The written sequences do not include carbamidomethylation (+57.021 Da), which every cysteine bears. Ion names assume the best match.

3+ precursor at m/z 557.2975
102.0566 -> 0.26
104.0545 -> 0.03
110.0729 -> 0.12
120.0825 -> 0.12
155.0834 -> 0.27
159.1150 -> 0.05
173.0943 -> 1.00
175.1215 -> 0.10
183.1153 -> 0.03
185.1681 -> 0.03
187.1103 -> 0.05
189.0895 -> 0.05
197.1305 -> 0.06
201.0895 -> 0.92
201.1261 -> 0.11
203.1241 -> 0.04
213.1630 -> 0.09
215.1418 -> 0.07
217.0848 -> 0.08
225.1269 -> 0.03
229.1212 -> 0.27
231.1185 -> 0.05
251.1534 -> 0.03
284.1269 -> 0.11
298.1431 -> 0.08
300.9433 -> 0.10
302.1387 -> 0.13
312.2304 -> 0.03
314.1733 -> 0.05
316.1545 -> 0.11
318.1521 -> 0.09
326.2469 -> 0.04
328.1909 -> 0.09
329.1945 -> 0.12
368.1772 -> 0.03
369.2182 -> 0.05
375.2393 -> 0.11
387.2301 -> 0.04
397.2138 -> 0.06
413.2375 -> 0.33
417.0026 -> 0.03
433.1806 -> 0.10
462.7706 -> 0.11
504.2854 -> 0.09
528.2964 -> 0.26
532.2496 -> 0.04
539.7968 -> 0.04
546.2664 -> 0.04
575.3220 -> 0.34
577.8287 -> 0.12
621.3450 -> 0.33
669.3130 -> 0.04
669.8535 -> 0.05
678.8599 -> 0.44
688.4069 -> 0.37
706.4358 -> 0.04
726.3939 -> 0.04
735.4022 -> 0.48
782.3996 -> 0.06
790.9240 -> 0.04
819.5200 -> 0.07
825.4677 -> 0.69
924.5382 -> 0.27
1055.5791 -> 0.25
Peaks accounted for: y1 +R (175.1215); y3 +SL (375.2393); y4 +E (504.2854); y5 +A (575.3220); y6 +L (688.4069); y7 +H (825.4677); y7(2+) (413.2375); y8 +V (924.5382); y8(2+) (462.7706); y9 +M (1055.5791); y9(2+) (528.2964); y10(2+) +V (577.8287); y11(2+) +S (621.3450); y12(2+) +D (678.8599); y13(2+) +L (735.4022); b2 +AE (201.0895); b3 +L (314.1733); y12-H2O(2+) (669.8535); y13-H2O(2+) (726.3939); y14-H2O(2+) (790.9240); a2 (173.0943); internal SV-CO (159.1150); internal SL-H2O (183.1153); internal SV (187.1103); internal ES-CO (189.0895); internal SL (201.1261); internal VM-CO (203.1241); internal ES (217.0848); internal LD (229.1212); internal VM (231.1185); internal HL (251.1534); internal DSV-H2O (284.1269); internal LDS-H2O (298.1431); internal DSV (302.1387); internal LDS (316.1545); internal SVM (318.1521); internal MVH (368.1772); internal DSVM (433.1806); imm E (102.0566); imm M (104.0545); imm H (110.0729)
Candidate sequences:
1. AELDSVMVHLAESLR (almost certain)
Monoisotopic mass: 1668.8505 Da
Precursor mass error: +12.1 ppm
Intensity explained: 84%
Bond coverage: 12 of 14
From protein: Methionine--tRNA ligase (metG, A0AAW9JS14)
Residues: 452-466
Organism: Carnobacterium maltaromaticum

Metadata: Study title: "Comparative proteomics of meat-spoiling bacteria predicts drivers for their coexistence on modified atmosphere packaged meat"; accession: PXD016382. Recorded for this sample: material: bacterial cells; medium: meat simulation medium; time: exponential growth phase. Cleavage enzyme: trypsin. Acquired on Q Exactive HF-X with HCD.